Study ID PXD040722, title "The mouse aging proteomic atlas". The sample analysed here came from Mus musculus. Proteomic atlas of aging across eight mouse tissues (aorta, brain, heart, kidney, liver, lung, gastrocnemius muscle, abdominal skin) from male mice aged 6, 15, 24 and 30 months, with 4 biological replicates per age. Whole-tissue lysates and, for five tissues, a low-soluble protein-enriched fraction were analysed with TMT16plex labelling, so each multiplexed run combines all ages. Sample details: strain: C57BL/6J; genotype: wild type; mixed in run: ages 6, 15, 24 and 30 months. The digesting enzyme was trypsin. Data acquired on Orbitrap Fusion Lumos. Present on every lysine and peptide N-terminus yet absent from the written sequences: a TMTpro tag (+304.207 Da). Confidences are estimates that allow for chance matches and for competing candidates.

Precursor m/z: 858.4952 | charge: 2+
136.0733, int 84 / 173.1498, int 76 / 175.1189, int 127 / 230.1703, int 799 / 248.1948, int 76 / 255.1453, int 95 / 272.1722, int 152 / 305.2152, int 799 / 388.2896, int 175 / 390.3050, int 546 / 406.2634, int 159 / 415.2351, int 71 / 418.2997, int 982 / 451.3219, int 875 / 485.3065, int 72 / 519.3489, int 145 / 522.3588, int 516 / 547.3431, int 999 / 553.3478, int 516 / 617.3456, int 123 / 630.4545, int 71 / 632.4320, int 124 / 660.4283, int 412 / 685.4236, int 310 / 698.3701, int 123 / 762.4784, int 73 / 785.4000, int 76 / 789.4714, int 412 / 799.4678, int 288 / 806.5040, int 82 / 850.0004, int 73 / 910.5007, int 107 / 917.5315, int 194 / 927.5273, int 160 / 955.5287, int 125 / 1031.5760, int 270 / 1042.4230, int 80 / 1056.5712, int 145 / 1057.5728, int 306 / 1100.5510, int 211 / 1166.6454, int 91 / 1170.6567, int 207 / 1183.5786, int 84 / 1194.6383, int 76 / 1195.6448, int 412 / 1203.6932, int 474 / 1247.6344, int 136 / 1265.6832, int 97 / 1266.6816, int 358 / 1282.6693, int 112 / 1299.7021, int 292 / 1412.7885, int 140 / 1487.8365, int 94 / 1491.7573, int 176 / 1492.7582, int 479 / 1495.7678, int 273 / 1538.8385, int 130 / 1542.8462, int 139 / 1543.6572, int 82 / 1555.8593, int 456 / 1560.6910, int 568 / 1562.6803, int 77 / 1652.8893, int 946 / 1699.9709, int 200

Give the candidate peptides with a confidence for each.
1. IEIEQNYAK, almost certain, 99%

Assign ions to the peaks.
547.3431 b(2), 418.2997 b(1), 451.3219 y(1), 305.2152 whole tag, 390.3050 a(1), 522.3588 y(2), 660.4283 b(3), 789.4714 b(4), 685.4236 y(3), 799.4678 y(4), 1031.5760 b(6), 917.5315 b(5), 927.5273 y(5), 519.3489 a(2), 1056.5712 y(6), 632.4320 a(3), 910.5007 y(5)-17, 1265.6832 b(8), 1166.6454 a(7), 1194.6383 b(7)

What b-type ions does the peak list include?
b1, b2, b3, b4, b5, b6, b7 and b8.

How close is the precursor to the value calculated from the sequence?
The calculated value is m/z 858.4948, and the resulting error is +0.4 ppm.

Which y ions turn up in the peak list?
y1, y2, y3, y4, y5 and y6.

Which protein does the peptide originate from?
Formin-binding protein 1-like (Fnbp1l, Q8K012), residues 36 to 44.